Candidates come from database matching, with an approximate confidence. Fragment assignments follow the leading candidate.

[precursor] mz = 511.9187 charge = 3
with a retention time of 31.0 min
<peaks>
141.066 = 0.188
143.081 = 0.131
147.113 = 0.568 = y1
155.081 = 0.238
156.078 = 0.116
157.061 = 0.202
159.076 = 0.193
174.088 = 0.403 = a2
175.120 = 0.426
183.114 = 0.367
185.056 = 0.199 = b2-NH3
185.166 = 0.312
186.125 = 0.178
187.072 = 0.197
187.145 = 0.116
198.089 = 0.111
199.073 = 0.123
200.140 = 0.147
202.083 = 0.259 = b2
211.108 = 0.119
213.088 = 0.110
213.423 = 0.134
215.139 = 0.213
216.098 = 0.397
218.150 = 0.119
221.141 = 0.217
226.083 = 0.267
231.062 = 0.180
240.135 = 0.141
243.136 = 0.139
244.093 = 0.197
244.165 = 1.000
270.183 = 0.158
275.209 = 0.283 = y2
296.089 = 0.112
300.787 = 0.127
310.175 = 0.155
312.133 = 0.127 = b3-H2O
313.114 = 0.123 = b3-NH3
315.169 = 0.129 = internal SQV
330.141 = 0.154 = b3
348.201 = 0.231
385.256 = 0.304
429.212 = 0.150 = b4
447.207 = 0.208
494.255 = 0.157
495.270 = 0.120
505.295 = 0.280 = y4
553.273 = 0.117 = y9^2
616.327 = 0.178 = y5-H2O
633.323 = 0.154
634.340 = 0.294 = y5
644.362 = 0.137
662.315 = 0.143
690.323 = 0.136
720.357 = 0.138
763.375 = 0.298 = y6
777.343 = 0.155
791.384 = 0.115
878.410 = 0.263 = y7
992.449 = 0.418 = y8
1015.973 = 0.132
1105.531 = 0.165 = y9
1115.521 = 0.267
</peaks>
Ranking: {"NSQVLNDEETEKK": 0.99}
Chemical formula: C62H104N18O27
Theoretical neutral mass: 1532.7318 Da
Precursor error: +1.6 ppm
Share of listed intensity explained: 32%
Protein: Transmembrane protein 176B (Tmem176b, Q925D4)
Location: 231-243
Protein's organism: Rattus norvegicus
Measured neutral mass: 1532.734 Da
Stretches of unproven order: N1-S2, T10-E11

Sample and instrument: Organism(s): Rattus norvegicus. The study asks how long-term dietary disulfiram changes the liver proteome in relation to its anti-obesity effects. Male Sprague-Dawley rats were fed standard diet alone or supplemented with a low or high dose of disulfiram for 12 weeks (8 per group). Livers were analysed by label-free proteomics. Recorded for this sample: strain: Sprague-Dawley; material: liver; treatment: none (standard diet alone); dose: 0 mg/kg body weight; medium: standard diet; time: 12 weeks. Proteolysis was carried out with trypsin. Acquisition details: instrument Q Exactive, fragmentation HCD.